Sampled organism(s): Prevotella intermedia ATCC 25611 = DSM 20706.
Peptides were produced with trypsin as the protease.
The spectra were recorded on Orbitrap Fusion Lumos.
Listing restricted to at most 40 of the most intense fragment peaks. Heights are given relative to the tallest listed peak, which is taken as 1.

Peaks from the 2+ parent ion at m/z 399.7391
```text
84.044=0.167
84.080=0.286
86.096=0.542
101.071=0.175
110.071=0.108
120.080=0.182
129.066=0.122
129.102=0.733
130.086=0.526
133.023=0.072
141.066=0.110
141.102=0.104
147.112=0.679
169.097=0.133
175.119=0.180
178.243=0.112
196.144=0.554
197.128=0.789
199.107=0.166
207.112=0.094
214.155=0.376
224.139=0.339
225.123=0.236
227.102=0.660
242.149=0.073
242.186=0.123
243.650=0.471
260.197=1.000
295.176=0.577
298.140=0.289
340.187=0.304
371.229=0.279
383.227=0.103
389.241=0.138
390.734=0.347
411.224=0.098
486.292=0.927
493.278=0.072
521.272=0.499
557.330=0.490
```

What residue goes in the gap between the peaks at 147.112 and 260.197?
The separation is 113.085, consistent with leucine or isoleucine (L/I) at residue mass 113.084.

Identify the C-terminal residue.
Residue: lysine (K).

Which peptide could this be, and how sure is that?
KSPPELK
Estimated probability: 0.90
Next best: -

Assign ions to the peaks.
immonium E-H2O at 84.044 | immonium K-NH3 at 84.080 | immonium L/I at 86.096 | y_1-H2O at 129.102 | y_1-NH3 at 130.086 | y_1 at 147.112 | b_2-NH3 at 199.107 | internal PE at 227.102 | y_2-H2O at 242.186 | y_4++ at 243.650 | y_2 at 260.197 | b_3-H2O at 295.176 | internal PEL at 340.187 | y_3-H2O at 371.229 | y_3 at 389.241 | p-H2O++ at 390.734 | y_4 at 486.292 | b_5-H2O at 521.272

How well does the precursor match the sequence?
m/z (calc) = 399.7396; error = -1.3 ppm.

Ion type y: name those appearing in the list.
y1, y2, y3 and y4.

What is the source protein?
TonB-dependent receptor (CTM53_06635, A0AAJ3RT09), residues 106 to 112; the same sequence is also encoded elsewhere (other genes: 4).

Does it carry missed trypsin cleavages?
The count is 1, after K1.